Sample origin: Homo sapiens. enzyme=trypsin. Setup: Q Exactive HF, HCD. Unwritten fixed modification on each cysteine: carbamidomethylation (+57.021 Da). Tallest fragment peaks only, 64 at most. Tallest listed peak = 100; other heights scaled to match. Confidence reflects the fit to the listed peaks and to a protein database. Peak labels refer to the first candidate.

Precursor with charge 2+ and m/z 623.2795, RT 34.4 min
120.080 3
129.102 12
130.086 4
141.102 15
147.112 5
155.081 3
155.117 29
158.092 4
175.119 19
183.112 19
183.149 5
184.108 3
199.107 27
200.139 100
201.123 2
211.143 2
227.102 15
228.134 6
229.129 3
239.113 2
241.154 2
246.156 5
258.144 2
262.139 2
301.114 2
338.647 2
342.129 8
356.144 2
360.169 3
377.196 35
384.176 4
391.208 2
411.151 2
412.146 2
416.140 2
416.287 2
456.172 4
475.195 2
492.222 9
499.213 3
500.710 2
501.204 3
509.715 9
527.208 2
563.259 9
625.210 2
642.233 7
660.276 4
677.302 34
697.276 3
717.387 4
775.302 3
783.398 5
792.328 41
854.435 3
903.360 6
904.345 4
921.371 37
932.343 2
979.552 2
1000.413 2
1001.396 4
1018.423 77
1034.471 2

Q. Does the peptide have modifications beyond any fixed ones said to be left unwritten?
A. No modification to report.

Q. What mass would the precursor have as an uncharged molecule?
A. It comes to 1244.544 Da, via (m/z − 1.00728) × 2.

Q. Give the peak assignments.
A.
y1 +R: 175.119
y2 +A: 246.156
y3 +M: 377.196
y4 +D: 492.222
y5 +A: 563.259
y6 +N: 677.302
y7 +D: 792.328
y8 +E: 921.371
y9 +P: 1018.423
y9 2+: 509.715
b2 +NI: 228.134
y1-NH3: 158.092
y2-NH3: 229.129
y3-NH3: 360.169
y4-NH3: 475.195
y6-NH3: 660.276
y7-NH3: 775.302
y8-H2O: 903.360
y8-NH3: 904.345
y9-NH3: 1001.396
y9-H2O 2+: 500.710
y9-NH3 2+: 501.204
a2: 200.139
IP-CO internal: 183.149
PE-CO internal: 199.107
IP internal: 211.143
PE internal: 227.102
DNA internal: 301.114
PED internal: 342.129
DNAD internal: 416.140
PEDN internal: 456.172
PEDNA internal: 527.208
PEDNAD internal: 642.233

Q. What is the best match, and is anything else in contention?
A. NIPEDNADMAR
Chance of being right: 0.99

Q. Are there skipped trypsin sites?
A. Zero missed sites.

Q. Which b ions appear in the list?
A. b2.

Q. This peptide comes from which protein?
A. Bifunctional purine biosynthesis protein ATIC (ATIC, P31939), residues 80 to 90.